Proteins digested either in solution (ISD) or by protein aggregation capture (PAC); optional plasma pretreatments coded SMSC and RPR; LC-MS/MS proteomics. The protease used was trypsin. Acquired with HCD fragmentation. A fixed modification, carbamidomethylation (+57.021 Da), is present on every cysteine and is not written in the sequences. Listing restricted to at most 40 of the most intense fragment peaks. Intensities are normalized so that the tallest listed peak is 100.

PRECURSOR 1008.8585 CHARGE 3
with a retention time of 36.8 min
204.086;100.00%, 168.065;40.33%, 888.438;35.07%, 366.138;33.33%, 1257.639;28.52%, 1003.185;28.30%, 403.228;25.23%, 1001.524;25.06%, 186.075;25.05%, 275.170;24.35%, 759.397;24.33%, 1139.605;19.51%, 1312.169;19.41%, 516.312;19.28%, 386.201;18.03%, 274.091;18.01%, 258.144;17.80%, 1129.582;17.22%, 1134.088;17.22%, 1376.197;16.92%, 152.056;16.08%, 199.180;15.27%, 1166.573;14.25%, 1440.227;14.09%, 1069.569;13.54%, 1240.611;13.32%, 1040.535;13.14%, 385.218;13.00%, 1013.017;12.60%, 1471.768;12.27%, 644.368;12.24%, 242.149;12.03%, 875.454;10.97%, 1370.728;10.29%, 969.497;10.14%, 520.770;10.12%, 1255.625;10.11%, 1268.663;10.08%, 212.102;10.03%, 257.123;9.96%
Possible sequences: {"LLQDKNEQAVQSAQTIQQLEDQLQQK": "99%"}
Formula: C127H214N38O47 | Error: +0.4 ppm | Cleavages seen: 14 of 25 | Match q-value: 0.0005 | Precursor neutral mass: 3023.554 Da | Residues the ladder does not order: L1-Q8, Q11-Q14, Q25-K26
Marked peaks:
204.086;100.00% <?>, 168.065;40.33% <?>, 888.438;35.07% <y7>, 366.138;33.33% <?>, 1257.639;28.52% <y10>, 1003.185;28.30% <prec-NH3³⁺>, 403.228;25.23% <y3>, 1001.524;25.06% <y8>, 186.075;25.05% <?>, 275.170;24.35% <y2>, 759.397;24.33% <y6>, 1139.605;19.51% <b10>, 1312.169;19.41% <?>, 516.312;19.28% <y4>, 386.201;18.03% <y3-NH3>, 274.091;18.01% <?>, 258.144;17.80% <y2-NH3>, 1129.582;17.22% <y9>, 1134.088;17.22% <?>, 1376.197;16.92% <?>, 152.056;16.08% <?>, 199.180;15.27% <a2>, 1166.573;14.25% <?>, 1440.227;14.09% <?>, 1069.569;13.54% <?>, 1240.611;13.32% <y10-NH3>, 1040.535;13.14% <b9>, 385.218;13.00% <y3-H2O>, 1013.017;12.60% <?>, 1471.768;12.27% <y12>, 644.368;12.24% <y5>, 242.149;12.03% <internal LQ>, 875.454;10.97% <b16-H2O²⁺>, 1370.728;10.29% <y11>, 969.497;10.14% <b8>, 520.770;10.12% <b9²⁺>, 1255.625;10.11% <?>, 1268.663;10.08% <?>, 212.102;10.03% <?>, 257.123;9.96% <internal QQ>